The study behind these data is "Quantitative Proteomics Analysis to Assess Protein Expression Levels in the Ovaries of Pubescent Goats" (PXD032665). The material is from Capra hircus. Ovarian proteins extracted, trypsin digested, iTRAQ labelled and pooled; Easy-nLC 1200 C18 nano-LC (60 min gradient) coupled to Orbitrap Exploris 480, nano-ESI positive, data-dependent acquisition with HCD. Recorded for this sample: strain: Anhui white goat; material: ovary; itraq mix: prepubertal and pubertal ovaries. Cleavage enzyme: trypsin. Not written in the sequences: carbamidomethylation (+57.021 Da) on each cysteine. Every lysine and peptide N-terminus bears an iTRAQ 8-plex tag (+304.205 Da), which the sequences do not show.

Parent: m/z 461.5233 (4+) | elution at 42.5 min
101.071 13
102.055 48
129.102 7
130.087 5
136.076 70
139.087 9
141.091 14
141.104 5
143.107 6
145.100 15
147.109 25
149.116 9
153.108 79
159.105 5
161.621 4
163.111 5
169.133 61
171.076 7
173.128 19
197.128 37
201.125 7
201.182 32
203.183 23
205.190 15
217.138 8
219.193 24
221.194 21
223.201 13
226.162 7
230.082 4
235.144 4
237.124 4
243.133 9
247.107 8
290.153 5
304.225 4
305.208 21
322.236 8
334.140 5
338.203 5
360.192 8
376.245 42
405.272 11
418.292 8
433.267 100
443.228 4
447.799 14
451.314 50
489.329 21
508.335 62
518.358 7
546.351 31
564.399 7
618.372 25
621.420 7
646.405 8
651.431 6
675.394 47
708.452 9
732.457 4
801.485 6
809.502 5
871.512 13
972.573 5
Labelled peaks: 101.071 imm. Q | 102.055 imm. E | 136.076 imm. Y | 226.162 y1 2+ | 305.208 cleaved tag | 360.192 int. PVY | 405.272 a1 | 433.267 b1 | 451.314 y1 | 508.335 y2 | 518.358 a2 | 546.351 b2 | 621.420 y3 | 675.394 b3 | 708.452 y4 | 809.502 y5 | 871.512 b5
Match: QLEPVYTSLGK, probability 99%
Formula: C70[13C]14H139N19[15N]2O24 | Calculated monoisotopic mass: 1842.0712 Da | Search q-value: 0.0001 | Precursor neutral mass: 1842.064 Da | Residues whose order the peaks leave open: P4-V5